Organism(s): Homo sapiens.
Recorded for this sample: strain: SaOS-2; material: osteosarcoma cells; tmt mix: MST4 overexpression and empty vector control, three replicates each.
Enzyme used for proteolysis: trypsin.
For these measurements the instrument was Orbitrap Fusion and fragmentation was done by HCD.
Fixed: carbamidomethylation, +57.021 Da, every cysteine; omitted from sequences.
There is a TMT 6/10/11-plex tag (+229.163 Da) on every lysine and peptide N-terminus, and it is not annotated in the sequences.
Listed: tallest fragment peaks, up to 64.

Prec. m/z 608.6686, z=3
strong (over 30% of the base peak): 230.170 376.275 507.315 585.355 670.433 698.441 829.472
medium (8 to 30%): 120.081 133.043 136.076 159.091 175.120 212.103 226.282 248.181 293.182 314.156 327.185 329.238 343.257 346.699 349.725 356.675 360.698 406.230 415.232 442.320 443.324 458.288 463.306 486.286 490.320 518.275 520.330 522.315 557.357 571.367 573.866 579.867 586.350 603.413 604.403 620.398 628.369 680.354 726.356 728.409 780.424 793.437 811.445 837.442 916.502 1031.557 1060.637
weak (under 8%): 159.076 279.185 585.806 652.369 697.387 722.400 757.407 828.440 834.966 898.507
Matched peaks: y1 +K (376.275), y2 +M (507.315), y3 +I (620.398), y4 +C (780.424), y5 +G (837.442), b2 +QQ (486.286), b3 +V (585.355), b4 +L (698.441), b5 +M (829.472), b6 +S (916.502), b6-18 (898.507), a2 (458.288), a3 (557.357), Imm-C(cam) (133.043), cleaved tag (230.170)
Best hit: QQVLMSAGCIMK
Posterior probability: 0.99
PTMs: only the fixed ones
Precursor error: -1.8 ppm
Matched intensity: 47%
Bonds covered: 10 of 11
Source protein: Protein CLEC16A (CLEC16A, Q2KHT3)
Measured neutral mass: 1822.984 Da